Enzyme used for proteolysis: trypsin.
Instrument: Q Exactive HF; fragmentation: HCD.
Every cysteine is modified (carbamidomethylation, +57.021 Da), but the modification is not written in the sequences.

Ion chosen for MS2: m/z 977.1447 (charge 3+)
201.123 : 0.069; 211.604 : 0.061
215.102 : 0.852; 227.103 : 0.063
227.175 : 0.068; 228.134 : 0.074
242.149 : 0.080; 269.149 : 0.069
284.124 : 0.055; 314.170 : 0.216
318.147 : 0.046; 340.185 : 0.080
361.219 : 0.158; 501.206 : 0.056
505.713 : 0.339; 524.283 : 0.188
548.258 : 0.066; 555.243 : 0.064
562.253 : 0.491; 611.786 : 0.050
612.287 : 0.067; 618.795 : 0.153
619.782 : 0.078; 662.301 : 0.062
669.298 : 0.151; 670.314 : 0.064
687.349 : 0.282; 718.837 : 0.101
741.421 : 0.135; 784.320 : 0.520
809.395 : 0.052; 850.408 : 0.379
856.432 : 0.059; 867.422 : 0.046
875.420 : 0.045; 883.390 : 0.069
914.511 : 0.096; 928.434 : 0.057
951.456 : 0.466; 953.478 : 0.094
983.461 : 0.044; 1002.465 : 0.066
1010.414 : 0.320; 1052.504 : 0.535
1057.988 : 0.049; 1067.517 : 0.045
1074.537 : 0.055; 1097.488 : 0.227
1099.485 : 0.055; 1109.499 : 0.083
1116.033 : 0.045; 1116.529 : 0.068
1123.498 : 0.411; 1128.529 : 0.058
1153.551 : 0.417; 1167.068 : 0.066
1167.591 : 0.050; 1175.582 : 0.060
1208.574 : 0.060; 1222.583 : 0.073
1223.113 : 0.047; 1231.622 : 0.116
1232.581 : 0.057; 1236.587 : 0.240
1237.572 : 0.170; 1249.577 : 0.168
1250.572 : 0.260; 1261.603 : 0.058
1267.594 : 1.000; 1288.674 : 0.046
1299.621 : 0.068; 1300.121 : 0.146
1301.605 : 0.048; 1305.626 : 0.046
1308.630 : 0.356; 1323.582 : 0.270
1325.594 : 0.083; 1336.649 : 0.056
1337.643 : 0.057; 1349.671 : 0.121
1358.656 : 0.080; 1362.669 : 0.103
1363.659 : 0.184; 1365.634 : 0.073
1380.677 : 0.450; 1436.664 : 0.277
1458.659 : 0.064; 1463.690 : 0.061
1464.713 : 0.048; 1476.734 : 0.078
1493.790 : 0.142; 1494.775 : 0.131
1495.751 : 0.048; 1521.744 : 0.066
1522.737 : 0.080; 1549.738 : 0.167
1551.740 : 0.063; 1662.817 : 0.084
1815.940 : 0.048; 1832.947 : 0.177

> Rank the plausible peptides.
DVVPADNRDDPEIILNTTTYYYSVR
Match confidence: 99%

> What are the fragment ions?
b2+ 215.102, internal PE 227.103, internal II 227.175, internal LN 228.134, internal PAD 284.124, b3+ 314.170, internal PEI 340.185, y3+ 361.219, internal DNRD 501.206, y4+ 524.283, internal PADNRD 669.298, y5-NH3+ 670.314, y5+ 687.349, b13++ 718.837, y6+ 850.408, y7+ 951.456, y8+ 1052.504, b10+ 1097.488, y9+ 1153.551, y19++ 1167.068, y10-H2O+ 1249.577, y10-NH3+ 1250.572, y10+ 1267.594, y22-H2O++ 1299.621, y22-NH3++ 1300.121, y22++ 1308.630, b12+ 1323.582, y11-H2O+ 1362.669, y11-NH3+ 1363.659, y11+ 1380.677, b13+ 1436.664, y12-NH3+ 1476.734, a14+ 1521.744, a14+ 13C 1522.737, b14+ 1549.738, b15+ 1662.817, y15+ 1832.947